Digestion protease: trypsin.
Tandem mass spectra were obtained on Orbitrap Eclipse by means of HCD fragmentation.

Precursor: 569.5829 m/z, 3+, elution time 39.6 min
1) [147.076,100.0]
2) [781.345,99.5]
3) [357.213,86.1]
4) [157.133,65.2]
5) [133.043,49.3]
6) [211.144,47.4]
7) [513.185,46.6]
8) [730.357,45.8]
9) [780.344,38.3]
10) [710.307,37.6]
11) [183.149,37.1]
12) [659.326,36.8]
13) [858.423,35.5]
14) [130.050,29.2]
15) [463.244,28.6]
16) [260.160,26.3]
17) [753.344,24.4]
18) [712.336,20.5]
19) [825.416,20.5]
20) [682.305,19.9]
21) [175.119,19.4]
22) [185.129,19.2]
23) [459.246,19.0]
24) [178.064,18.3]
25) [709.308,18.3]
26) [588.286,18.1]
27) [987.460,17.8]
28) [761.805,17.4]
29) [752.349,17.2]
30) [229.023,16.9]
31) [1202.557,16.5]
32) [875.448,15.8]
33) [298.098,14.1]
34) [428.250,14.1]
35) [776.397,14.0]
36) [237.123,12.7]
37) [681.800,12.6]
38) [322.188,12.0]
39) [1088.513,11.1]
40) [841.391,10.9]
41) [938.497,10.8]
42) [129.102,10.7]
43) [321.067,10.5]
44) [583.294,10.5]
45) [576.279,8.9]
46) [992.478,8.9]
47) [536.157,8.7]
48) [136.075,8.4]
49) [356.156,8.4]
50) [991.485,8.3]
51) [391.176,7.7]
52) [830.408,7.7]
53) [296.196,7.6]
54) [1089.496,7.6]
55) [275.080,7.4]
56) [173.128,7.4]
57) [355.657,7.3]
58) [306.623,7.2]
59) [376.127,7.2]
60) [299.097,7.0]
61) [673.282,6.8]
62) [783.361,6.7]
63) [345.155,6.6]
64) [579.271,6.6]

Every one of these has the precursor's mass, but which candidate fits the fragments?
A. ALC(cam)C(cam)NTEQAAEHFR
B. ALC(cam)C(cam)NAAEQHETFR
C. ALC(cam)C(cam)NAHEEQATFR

Answer: A
Number of matched b and y ions: 14 for A, 8 for B and 8 for C.

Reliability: near certain
Assigned peaks: 133.043 [imm(C(cam))], 157.133 [a2], 175.119 [y1], 185.129 [b2], 322.188 [y2], 345.155 [b3], 376.127 [int(C(cam)NT)], 459.246 [y3], 536.157 [int(C(cam)C(cam)NT)], 588.286 [y4], 659.326 [y5], 673.282 [y11-NH3^2], 681.800 [y11^2], 682.305 [y11^2 13C], 730.357 [y6], 761.805 [y12^2], 841.391 [y7-NH3], 858.423 [y7], 987.460 [y8], 1088.513 [y9], 1202.557 [y10]